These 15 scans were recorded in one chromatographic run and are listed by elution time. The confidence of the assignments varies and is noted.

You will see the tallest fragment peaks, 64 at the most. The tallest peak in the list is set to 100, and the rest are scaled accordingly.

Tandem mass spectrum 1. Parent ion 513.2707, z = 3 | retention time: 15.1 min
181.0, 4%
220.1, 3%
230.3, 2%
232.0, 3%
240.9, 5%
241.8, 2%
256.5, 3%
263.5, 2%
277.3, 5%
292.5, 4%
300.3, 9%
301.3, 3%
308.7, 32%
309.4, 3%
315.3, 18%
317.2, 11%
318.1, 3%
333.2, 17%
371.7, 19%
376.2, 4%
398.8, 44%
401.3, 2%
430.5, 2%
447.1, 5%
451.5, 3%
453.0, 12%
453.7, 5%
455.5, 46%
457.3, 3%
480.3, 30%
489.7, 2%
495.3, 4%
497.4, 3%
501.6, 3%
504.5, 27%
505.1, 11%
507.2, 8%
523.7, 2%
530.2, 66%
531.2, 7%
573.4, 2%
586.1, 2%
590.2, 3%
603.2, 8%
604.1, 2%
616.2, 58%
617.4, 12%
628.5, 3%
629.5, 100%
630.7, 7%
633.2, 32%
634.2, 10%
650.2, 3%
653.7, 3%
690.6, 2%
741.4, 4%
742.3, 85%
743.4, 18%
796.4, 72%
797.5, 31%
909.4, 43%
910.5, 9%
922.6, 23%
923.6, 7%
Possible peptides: unknown

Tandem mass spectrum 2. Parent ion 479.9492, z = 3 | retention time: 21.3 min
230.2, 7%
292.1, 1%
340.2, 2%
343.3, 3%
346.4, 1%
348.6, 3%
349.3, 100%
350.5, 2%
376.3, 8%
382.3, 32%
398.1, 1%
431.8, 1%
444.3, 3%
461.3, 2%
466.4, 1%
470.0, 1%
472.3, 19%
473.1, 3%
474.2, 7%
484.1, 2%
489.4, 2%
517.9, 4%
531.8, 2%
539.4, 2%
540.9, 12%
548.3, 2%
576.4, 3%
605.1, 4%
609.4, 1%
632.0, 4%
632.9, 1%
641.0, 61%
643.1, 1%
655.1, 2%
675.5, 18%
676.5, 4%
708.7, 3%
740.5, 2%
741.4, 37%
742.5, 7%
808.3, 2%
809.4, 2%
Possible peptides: {"[TMT6plex]-LEGPDVSLK[TMT6plex] with a sodium ion in place of a proton (+21.982 Da); the site is not settled": "40%"}
Peak annotations:
ion	m/z
b5(2+)	382.3
b2	472.3
y4	675.5
y1	376.3
y4+i	676.5
b1	343.3
a2	444.3
y3	576.4
b2+i	473.1
y8(2+)	548.3
b8(2+)	531.8

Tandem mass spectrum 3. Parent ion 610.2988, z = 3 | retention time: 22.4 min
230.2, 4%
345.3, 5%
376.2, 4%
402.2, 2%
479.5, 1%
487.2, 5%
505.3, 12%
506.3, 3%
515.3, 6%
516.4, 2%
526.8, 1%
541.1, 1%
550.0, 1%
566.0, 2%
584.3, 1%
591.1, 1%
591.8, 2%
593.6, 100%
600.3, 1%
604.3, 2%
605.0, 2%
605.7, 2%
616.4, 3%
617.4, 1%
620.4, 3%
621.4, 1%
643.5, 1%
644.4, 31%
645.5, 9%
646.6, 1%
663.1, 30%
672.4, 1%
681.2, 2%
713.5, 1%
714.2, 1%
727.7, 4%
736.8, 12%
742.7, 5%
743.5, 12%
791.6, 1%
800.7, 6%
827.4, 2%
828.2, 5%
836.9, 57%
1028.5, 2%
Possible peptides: {"[TMT6plex]-DGIEPMWEDEK[TMT6plex] and a sodium ion in place of a proton (+21.982 Da), position not fixed by the fragments": "90%"}
Source protein: Eukaryotic translation initiation factor 4E (EIF4E, P06730)
Peak annotations:
ion	m/z
y7(2+)	593.6
b4	644.4
b9(2+)	663.1
y2	505.3
b4+i	645.5
b3	515.3
b1	345.3
y1	376.2
y3	620.4
a4	616.4
y2+i	506.3
precursor-H2O(3+)	604.3
b3+i	516.4
y3+i	621.4

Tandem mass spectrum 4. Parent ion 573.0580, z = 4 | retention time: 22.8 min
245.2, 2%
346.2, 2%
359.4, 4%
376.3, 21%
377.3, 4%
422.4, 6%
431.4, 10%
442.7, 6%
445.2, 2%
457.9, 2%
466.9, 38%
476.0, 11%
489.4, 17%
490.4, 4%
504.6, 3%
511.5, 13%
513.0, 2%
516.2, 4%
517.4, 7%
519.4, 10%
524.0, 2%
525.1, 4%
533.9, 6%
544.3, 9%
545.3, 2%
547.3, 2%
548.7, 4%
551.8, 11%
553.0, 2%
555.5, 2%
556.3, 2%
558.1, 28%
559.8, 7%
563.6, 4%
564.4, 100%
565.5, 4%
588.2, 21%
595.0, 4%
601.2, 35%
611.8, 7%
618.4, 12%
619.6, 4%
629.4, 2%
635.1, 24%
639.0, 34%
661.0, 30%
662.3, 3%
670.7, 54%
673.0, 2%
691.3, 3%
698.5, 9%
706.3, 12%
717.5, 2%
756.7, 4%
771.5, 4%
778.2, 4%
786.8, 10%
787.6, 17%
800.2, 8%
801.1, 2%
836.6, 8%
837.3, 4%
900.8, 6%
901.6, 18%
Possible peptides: {"[TMT6plex]-SQVFSTAADGQTQVEIK[TMT6plex] + a sodium ion in place of a proton (+21.982 Da) (site open)": "90%"}
Source protein: Stress-70 protein, mitochondrial (HSPA9, P38646)
Peak annotations:
ion	m/z
y10(2+)	670.7
y9(2+)	635.1
y1	376.3
y2	489.4
b8(2+)	511.5
y3	618.4
y11(2+)	706.3
b7(2+)	476.0
b13(2+)	786.8
b3	544.3
b14(2+)	836.6
y13(2+)	800.2
y2+i	490.4
a3	516.2
y1+i	377.3
y12(2+)	756.7
b4	691.3
b3+i	545.3
y4	717.5
b2	445.2

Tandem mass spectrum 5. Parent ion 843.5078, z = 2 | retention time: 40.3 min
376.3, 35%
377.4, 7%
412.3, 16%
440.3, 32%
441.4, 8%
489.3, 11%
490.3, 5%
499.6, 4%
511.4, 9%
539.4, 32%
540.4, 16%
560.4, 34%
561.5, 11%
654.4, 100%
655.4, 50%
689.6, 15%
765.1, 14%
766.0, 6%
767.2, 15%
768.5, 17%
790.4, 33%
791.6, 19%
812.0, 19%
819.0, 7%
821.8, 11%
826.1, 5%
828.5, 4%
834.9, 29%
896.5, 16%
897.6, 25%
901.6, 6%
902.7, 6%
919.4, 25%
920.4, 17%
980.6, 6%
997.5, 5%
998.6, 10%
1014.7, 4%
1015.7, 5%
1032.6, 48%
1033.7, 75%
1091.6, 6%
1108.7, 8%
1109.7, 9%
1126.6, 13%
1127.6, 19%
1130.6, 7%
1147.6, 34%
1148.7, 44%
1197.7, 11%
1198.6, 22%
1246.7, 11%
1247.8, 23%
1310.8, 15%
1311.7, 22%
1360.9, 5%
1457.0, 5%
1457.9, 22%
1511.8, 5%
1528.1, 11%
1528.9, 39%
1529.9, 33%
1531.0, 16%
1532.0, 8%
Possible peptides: {"[TMT6plex]-PLVDIETEALK[TMT6plex]": "99%"}
Matched intensity: 54% | Bonds covered: 9 of 10 | Source protein: Lipoamide acyltransferase component of branched-chain alpha-keto acid dehydrogenase complex, mitochondrial (DBT, P11182) | Residues whose order the peaks leave open: P1-L2
Peak annotations:
ion	m/z
b4	654.4
b4+i	655.4
y7	1032.6
y1	376.3
y8	1147.6
y3	560.4
y5	790.4
b3	539.4
b2	440.3
y6	919.4
y5+i	791.6
y6+i	920.4
b6	896.5
a2	412.3
y4	689.6
b10	1310.8
b8	1126.6
b9	1197.7
y9	1246.7
y3+i	561.5
y2	489.3
a3	511.4
b2+i	441.4
b8-H2O	1108.7
y8-NH3	1130.6
y1+i	377.4
y6-H2O	901.6
b7-NH3	980.6
b7	997.5
y7-NH3	1015.7
y7-H2O	1014.7

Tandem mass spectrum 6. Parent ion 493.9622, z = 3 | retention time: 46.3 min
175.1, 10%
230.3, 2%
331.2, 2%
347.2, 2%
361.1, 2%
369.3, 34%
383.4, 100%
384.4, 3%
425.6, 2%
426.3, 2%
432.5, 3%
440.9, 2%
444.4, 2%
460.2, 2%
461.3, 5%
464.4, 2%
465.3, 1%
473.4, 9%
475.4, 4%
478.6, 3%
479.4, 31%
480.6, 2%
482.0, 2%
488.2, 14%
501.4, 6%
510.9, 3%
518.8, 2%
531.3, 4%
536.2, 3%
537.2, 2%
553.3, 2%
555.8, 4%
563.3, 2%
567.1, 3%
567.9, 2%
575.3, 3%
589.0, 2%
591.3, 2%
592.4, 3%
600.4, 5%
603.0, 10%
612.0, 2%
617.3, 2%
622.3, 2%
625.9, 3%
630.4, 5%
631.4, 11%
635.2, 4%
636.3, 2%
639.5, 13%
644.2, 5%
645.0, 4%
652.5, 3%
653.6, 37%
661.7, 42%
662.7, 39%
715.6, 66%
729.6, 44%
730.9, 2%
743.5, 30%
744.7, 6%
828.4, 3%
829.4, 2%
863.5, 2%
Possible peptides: none found

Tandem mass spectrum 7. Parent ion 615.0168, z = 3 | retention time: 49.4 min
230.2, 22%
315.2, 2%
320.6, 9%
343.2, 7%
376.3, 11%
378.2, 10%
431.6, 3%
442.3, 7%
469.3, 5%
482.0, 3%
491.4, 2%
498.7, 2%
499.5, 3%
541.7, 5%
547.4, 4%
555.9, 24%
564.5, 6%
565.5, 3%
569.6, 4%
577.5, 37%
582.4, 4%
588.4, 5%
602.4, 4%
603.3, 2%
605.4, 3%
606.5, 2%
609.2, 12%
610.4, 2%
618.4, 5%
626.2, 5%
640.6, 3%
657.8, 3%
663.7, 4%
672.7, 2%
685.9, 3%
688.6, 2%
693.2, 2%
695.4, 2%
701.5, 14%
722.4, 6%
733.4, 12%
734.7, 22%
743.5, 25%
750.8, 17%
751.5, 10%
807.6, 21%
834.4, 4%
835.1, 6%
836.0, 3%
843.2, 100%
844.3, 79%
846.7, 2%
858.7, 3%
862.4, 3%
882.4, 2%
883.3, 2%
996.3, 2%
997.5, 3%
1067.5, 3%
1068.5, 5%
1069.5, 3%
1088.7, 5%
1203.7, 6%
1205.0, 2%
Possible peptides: no peptide assigned

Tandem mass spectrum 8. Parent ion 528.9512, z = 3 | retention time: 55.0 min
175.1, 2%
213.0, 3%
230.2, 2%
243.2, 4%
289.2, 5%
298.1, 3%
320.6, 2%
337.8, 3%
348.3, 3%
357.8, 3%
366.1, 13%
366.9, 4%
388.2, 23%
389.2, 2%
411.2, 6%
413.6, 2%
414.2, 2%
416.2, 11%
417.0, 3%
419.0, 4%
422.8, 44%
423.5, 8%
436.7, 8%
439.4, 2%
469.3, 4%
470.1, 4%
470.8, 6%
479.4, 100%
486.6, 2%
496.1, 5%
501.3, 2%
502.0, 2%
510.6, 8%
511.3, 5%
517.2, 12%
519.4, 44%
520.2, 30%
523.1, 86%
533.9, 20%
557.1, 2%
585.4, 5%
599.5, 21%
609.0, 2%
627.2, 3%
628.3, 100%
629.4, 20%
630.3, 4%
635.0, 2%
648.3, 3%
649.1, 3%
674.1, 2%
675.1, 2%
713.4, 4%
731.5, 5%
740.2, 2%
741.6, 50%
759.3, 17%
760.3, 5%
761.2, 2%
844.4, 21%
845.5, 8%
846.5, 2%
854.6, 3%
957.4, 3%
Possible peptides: {"[TMT6plex]-WPDLLT[Dehydrated]EMVNR": "90%"}
Matched intensity: 70% | Bonds covered: 9 of 10 | Source protein: Exportin-2 (CSE1L, P55060) | Residues whose order the peaks leave open: P2-D3
Peak annotations:
ion	m/z
y8(2+)	479.4
b3	628.3
precursor-H2O(3+)	523.1
y7(2+)	422.8
y4	519.4
y3	388.2
y7	844.4
b8(2+)	599.5
b7(2+)	533.9
b3+i	629.4
y6(2+)	366.1
b1	416.2
y7+i	845.5
y2	289.2
y6	731.5
y10(2+)	585.4
b6(2+)	469.3
y5	648.3
y8	957.4
b5	854.6
b1+i	417.0
y1	175.1
y3+i	389.2

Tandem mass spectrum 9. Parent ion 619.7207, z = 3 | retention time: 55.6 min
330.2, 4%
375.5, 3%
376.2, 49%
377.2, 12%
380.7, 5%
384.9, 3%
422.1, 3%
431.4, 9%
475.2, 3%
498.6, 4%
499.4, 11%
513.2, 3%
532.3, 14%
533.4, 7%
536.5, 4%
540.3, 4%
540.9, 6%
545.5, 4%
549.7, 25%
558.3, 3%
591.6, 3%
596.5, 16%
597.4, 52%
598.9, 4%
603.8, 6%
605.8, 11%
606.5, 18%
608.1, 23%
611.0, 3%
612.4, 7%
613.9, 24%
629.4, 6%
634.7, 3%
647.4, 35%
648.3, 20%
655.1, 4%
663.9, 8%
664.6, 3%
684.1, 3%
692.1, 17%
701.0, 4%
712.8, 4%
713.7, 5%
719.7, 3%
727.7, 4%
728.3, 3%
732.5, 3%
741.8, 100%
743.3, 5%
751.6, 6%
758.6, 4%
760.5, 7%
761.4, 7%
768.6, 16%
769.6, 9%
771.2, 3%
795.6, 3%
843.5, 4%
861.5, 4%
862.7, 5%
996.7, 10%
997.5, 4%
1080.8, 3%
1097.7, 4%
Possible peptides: {"[TMT6plex]-LGLVGVN[Deamidated]LTLDGVK[TMT6plex]": "95%"}
Matched intensity: 59% | Bonds covered: 9 of 13 | Source protein: ATP-citrate synthase (ACLY, P53396) | Residues whose order the peaks leave open: L1-L3, G5-V6, N7-L8
Peak annotations:
ion	m/z
b13(2+)	741.8
y1	376.2
y4	647.4
b9(2+)	549.7
precursor-H2O(3+)	613.9
y4+i	648.3
b12(2+)	692.1
b6	768.6
y3	532.3
y1+i	377.2
b10(2+)	605.8
b8	996.7
y6(2+)	431.4
b6+i	769.6
y5	760.5
b4	612.4
y4-H2O	629.4
b8+i	997.5
y8(2+)	545.5
y6	861.5
b9	1097.7
y6-H2O	843.5
b3	513.2

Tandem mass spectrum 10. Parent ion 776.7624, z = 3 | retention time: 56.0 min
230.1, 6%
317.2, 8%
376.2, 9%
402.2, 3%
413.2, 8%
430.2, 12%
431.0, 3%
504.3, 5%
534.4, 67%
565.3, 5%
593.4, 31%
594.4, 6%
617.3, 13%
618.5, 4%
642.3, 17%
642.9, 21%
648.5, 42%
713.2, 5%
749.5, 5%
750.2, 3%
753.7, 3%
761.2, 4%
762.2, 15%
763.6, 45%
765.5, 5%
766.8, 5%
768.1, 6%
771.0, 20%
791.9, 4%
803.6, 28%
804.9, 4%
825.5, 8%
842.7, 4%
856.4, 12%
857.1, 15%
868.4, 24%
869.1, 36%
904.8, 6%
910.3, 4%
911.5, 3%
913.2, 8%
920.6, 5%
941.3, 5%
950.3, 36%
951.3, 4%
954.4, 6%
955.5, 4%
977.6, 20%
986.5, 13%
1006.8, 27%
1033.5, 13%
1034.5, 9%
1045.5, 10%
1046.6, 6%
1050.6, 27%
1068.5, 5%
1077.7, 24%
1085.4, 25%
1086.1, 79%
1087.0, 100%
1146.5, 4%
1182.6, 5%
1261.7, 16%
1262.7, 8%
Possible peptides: {"[TMT6plex]-SIYPTLEIDIEGELQK[TMT6plex] with a sodium ion in place of a proton (+21.982 Da); the site is not settled": "90%"}
Source protein: Adenylosuccinate synthetase isozyme 2 (ADSS2, P30520)
Peak annotations:
ion	m/z
y7(2+)	534.4
y9(2+)	648.5
y14(2+)	950.3
b3	593.4
y15(2+)	1006.8
y7-NH3	1050.6
y13(2+)	868.4
precursor-H2O(3+)	771.0
b9	1261.7
b7	1033.5
y3	617.3
b13(2+)	856.4
b2	430.2
b7+i	1034.5
y1	376.2
b9+i	1262.7
y5	825.5
b1	317.2
b14(2+)	913.2
y6	954.4
b3+i	594.4
y8	1182.6
y2	504.3
y10(2+)	713.2
y3+i	618.5
y6+i	955.5
b8	1146.5
a2	402.2

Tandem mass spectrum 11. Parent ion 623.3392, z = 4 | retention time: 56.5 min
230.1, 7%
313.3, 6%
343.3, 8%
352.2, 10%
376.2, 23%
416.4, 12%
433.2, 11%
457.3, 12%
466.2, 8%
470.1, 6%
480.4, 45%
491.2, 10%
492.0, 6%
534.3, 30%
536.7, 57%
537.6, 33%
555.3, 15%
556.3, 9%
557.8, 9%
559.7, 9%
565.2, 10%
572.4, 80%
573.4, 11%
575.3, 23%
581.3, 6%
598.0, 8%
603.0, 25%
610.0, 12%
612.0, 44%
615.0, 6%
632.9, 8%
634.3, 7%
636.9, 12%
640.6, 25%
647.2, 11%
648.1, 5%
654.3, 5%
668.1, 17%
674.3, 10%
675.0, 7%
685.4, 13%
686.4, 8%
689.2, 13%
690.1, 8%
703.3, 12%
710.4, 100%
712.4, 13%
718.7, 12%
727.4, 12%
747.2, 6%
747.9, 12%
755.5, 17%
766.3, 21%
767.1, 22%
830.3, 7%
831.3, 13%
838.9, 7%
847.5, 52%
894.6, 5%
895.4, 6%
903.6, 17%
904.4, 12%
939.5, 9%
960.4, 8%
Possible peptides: no reliable match

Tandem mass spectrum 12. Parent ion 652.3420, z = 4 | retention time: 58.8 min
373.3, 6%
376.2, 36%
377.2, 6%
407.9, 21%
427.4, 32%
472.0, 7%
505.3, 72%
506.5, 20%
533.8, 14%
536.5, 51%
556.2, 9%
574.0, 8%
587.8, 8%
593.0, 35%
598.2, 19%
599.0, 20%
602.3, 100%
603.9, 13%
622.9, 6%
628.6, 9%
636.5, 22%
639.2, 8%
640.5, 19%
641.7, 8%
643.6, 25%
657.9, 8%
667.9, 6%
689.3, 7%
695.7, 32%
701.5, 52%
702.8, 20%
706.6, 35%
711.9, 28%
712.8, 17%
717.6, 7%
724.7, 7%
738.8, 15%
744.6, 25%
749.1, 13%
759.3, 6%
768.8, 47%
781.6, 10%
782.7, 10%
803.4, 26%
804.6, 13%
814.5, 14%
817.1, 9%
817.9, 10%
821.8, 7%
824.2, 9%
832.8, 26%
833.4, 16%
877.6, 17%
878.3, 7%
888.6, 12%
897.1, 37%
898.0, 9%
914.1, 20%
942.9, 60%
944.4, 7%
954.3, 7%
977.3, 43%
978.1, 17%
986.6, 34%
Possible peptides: {"[TMT6plex]-EAASILQELQVETYGSMEK[TMT6plex] + a sodium ion in place of a proton (+21.982 Da) (site open)": "90%"}
Source protein: 26S proteasome non-ATPase regulatory subunit 12 (PSMD12, O00232)
Peak annotations:
ion	m/z
y2	505.3
b15(2+)	942.9
b5	701.5
y11(2+)	768.8
b16-H2O(2+)	977.3
y13(2+)	897.1
y1	376.2
b9(2+)	593.0
b11(2+)	706.6
y10(2+)	711.9
b13(2+) or y12(2+)	832.8
y3	636.5
b14(2+)	914.1
b6	814.5
y1+i	377.2

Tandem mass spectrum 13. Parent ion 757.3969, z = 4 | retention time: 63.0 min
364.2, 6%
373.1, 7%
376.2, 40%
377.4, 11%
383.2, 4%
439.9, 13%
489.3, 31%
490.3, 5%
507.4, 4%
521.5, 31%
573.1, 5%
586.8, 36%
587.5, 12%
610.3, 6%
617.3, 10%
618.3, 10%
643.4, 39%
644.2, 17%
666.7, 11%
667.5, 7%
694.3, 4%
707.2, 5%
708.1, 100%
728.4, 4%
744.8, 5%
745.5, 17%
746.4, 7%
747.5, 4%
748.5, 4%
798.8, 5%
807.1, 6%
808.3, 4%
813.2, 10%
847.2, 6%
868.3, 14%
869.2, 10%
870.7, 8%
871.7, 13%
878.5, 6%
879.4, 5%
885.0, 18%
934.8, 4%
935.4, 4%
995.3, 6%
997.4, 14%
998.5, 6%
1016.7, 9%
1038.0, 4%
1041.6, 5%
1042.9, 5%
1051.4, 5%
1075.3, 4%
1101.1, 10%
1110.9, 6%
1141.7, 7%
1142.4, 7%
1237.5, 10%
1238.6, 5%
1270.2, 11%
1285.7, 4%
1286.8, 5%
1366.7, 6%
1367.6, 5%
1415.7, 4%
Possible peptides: {"[TMT6plex]-HGLEVIYMIEPIDEYC[Trioxidation]VQQLK[TMT6plex]": "85%"}
Matched intensity: 57% | Bonds covered: 12 of 20 | Source protein: Heat shock protein HSP 90-alpha (HSP90AA1, P07900) | Residues whose order the peaks leave open: H1-V5, P11-I12, D13-Y15, C16-V17
Peak annotations:
ion	m/z
b10(2+)	708.1
y1	376.2
b9(2+)	643.4
b8(2+)	586.8
b7(2+)	521.5
y2	489.3
y4	745.5
y12(2+)	871.7
b6(2+)	439.9
y1+i	377.4
y3	617.3
b12(2+)	813.2
b15(2+)	1016.7
y4+i	746.4
y11(2+)	807.1
b6	878.5
y2+i	490.3
b7	1041.6
b5(2+)	383.2
b9	1285.7
y4-NH3	728.4

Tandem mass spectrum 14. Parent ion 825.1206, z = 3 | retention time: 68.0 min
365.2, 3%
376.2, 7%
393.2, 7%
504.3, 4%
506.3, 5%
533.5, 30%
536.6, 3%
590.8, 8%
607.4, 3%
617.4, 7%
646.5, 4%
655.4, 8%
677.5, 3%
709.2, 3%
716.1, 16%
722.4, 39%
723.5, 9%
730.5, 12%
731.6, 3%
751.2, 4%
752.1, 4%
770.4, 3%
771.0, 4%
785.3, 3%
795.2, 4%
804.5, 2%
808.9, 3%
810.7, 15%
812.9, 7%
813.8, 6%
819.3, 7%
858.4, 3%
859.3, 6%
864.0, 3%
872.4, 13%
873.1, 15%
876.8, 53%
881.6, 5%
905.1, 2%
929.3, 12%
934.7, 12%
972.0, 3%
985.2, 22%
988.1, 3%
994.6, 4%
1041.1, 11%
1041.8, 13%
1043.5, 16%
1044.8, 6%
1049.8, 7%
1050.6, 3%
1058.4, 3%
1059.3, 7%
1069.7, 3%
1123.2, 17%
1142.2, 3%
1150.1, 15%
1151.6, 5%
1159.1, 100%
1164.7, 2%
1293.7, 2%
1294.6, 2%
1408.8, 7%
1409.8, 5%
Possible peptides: {"[TMT6plex]-YITDVLTEEDALEILQK[TMT6plex] and a sodium ion in place of a proton (+21.982 Da), position not fixed by the fragments": "90%"}
Source protein: Mitochondrial enolase superfamily member 1 (ENOSF1, Q7L5Y1)
Peak annotations:
ion	m/z
y13(2+)	876.8
b4	722.4
y7(2+)	533.5
b13(2+)	872.4
y4	730.5
b14(2+)	929.3
y16(2+)	1041.1
b4+i	723.5
y9(2+)	655.4
y8(2+)	590.8
y1	376.2
y3	617.4
b1	393.2
b10	1408.8
b10+i	1409.8
y5	881.6
b2	506.3
y6	994.6
y2	504.3
y4+i	731.6
b3	607.4
y11(2+)	770.4
a1	365.2
b9+i	1294.6
b9	1293.7
b8	1164.7

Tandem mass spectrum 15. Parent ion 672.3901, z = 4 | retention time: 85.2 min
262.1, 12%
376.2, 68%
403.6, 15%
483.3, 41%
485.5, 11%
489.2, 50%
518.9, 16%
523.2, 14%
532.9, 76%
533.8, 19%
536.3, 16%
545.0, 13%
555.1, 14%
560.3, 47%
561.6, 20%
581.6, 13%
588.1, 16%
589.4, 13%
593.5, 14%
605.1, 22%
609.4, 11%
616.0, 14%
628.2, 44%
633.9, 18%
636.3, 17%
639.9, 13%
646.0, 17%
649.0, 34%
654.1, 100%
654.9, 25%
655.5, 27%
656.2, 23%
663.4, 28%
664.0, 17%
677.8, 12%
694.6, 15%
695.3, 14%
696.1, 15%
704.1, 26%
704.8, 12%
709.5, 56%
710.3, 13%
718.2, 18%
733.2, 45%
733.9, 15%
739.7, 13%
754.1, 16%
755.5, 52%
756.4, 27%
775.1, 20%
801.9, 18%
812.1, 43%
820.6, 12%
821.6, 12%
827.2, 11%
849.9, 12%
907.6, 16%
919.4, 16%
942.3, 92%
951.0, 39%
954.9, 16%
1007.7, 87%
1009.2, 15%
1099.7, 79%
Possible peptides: {"[TMT6plex]-VHAELADVLTEAVVDSILAIK[TMT6plex] and a sodium ion in place of a proton (+21.982 Da), position not fixed by the fragments": "90%"}
Source protein: T-complex protein 1 subunit zeta (CCT6A, P40227)
Peak annotations:
ion	m/z
b17(2+)	1007.7
b19(2+)	1099.7
b8(2+)	532.9
y1	376.2
y12(2+)	755.5
y2	489.2
y3	560.3
y13(2+)	812.1
b7(2+)	483.3
b16(2+)	951.0
y16(2+)	954.9
b15(2+)	907.6
y15(2+)	919.4
b10(2+)	639.9
b12(2+)	739.7
b9(2+)	589.4
y11(2+) or b11(2+)	704.8

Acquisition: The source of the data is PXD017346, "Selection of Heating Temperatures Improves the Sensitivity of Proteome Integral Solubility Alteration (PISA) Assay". Derived from Homo sapiens. Proteins were cut into peptides with trypsin. Acquisition: CID on Orbitrap Fusion. MS2 resolution: low (0.5 m/z tolerance).